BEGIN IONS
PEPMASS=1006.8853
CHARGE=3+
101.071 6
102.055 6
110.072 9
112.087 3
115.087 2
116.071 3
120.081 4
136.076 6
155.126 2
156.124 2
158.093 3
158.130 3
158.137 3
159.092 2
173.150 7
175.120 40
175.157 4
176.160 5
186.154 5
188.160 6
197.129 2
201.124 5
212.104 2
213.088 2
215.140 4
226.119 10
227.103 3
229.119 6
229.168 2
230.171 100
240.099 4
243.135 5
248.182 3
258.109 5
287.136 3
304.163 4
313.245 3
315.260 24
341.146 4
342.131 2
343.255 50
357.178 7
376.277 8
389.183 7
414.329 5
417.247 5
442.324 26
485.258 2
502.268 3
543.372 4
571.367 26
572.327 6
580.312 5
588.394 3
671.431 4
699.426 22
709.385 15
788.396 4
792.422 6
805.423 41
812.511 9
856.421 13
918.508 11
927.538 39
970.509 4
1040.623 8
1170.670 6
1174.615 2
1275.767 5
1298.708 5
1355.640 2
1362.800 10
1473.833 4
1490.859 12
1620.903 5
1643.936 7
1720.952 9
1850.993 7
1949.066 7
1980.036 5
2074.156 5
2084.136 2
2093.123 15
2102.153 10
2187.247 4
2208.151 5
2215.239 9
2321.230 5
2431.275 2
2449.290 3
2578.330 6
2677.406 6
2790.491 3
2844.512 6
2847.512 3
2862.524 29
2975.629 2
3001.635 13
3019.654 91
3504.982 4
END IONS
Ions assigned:
  101.071 immonium Q
  102.055 immonium E
  112.087 immonium R-NH3
  136.076 immonium Y
  158.093 y1-NH3+
  175.120 y1+
  201.124 int. VE-CO
  215.140 int. IE-CO
  226.119 int. PQ
  229.119 int. VE
  230.171 intact tag
  240.099 int. EQ-H2O
  243.135 int. IE
  258.109 int. EQ
  287.136 y2-NH3+
  304.163 y2+
  315.260 a1+
  343.255 b1+
  357.178 int. VEQ
  389.183 int. PQY
  414.329 a2+
  417.247 y3+
  442.324 b2+
  502.268 int. LPQY
  543.372 a3+
  571.367 b3+
  580.312 y4+
  671.431 a4+
  699.426 b4+
  788.396 y6-NH3+
  805.423 y6+
  812.511 b5+
  918.508 y7+
  927.538 b6+
  1040.623 b7+
  1275.767 y8+
  1298.708 b9+
  1362.800 y9+
  1473.833 y10-NH3+
  1490.859 y10+
  1720.952 y12+
  2084.136 b14-NH3+
  2431.275 y18-NH3+
Leading candidate: (+229.16)-LVEQLDIEETEQSK(+229.16)LPQYLER
Confidence: near certain
Modifications: a TMT 6/10/11-plex tag on the N-terminus and a TMT 6/10/11-plex tag on K14
Error: +0.5 ppm
Bonds covered: 17 of 20
From protein: Small ribosomal subunit protein mS27 (MRPS27, Q92552)
Position in protein: 313-333
Stretches of unproven order: T10-E11, P16-Q17

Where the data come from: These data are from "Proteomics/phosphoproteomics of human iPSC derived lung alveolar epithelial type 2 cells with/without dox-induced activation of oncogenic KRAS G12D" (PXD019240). Material from Homo sapiens was analysed. Experimental condition: strain: iPSC line with NKX2-1 GFP and SFTPC tdTomato reporters; material: iPSC-derived alveolar epithelial type 2 cells; genotype: doxycycline-inducible KRAS G12D in AAVS1; extract: whole proteome; tmt mix: doxycycline vs vehicle. The digest was prepared with trypsin. Measurements were performed with Q Exactive HF-X as the instrument. Fragment m/z values are singly charged equivalents where a charge could be assigned, and as recorded otherwise.